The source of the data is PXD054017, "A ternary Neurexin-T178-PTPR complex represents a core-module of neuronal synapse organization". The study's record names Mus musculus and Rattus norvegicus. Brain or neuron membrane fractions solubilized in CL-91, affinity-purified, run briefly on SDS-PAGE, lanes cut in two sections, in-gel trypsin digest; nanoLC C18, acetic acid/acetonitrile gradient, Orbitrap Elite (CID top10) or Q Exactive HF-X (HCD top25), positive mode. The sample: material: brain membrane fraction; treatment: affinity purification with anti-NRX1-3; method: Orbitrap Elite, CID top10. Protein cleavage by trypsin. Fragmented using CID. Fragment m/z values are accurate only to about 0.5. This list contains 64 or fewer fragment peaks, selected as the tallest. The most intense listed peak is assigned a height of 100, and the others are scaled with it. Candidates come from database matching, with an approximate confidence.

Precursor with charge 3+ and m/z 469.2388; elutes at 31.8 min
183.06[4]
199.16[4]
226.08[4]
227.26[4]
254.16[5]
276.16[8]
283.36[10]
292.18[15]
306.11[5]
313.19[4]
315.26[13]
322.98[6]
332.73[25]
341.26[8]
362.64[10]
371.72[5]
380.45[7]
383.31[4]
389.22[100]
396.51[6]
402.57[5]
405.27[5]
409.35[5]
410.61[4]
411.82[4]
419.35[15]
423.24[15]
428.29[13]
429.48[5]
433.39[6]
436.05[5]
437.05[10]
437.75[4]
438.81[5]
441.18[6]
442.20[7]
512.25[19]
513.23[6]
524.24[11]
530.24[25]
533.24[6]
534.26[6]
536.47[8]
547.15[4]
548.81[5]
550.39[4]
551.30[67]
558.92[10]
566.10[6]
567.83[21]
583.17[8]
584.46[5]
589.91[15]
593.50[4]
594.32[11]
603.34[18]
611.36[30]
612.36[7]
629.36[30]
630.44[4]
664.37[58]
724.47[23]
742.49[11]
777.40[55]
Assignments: 276.16 -> y2; 423.24 -> y3; 551.30 -> y4; 664.37 -> y5; 332.73 -> y5^2+; 777.40 -> y6; 389.22 -> y6^2+; 438.81 -> y7^2+; 524.24 -> y9^2+; 567.83 -> y10^2+; 603.34 -> y11^2+; 530.24 -> b6; 629.36 -> b7; 315.26 -> b7^2+; 742.49 -> b8; 371.72 -> b8^2+; 428.29 -> b9^2+; 405.27 -> y3-H2O; 533.24 -> y4-H2O; 534.26 -> y4-NH3; 558.92 -> y10-H2O^2+; 594.32 -> y11-H2O^2+; 254.16 -> b3-H2O; 341.26 -> b4-H2O; 512.25 -> b6-H2O; 611.36 -> b7-H2O; 419.35 -> b9-H2O^2+; 612.36 -> b7-H2O iso1
Proposed peptide: EAASNGVLIQM(ox)EK
Certainty: 0.99
Other contenders: none
PTMs: oxidation on M11; Theoretical neutral mass: 1404.6919 Da; Mass error: +1.9 ppm; Intensity explained: 72%; Backbone bonds with an ion: 9 of 12; Neutral mass: 1404.695 Da; Residues whose order the peaks leave open: E1-A2, N5-G6, E12-K13